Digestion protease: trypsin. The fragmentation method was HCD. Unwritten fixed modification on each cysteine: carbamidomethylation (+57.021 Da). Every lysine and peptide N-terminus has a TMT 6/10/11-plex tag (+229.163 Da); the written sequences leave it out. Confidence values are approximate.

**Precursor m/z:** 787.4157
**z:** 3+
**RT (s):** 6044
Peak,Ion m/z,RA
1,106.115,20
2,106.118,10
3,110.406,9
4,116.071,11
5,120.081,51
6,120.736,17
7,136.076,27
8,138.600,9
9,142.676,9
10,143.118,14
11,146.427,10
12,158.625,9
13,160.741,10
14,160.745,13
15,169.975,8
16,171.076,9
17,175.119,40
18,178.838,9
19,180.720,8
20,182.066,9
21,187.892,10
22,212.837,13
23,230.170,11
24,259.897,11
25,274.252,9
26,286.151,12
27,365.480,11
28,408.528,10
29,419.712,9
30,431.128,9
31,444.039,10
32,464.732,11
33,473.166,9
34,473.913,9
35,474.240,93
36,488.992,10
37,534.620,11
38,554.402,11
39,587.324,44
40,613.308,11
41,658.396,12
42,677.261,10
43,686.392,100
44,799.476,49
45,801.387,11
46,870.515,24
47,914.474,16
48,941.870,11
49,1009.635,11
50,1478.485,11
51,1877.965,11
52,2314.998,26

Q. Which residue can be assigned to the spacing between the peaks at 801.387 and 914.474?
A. The gap equals 113.087 and corresponds to leucine or isoleucine (L/I), which has a residue mass of 113.084.

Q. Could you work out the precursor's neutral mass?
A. A neutral mass of 2359.225 Da follows from (m/z − 1.00728) × 3.

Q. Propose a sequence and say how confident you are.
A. EDIVLAVDNTFLTSYFQR, high

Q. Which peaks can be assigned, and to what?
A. y1 at 175.12; y4 at 613.31; y6 at 801.39; y7 at 914.47; b2 at 474.24; b3 at 587.32; b4 at 686.39; b5 at 799.48; b6 at 870.52; y2-NH3 at 286.15; a4 at 658.40; F immonium at 120.08; Y immonium at 136.08; whole tag at 230.17

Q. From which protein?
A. cystathionine gamma-lyase (Cth, O97121), residues 173 to 190.

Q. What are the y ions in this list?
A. y1, y4, y6 and y7.

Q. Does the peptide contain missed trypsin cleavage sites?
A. Zero.

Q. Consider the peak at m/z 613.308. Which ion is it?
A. m/z 613.308 is y4: the last 4 residues (YFQR), charge 1+.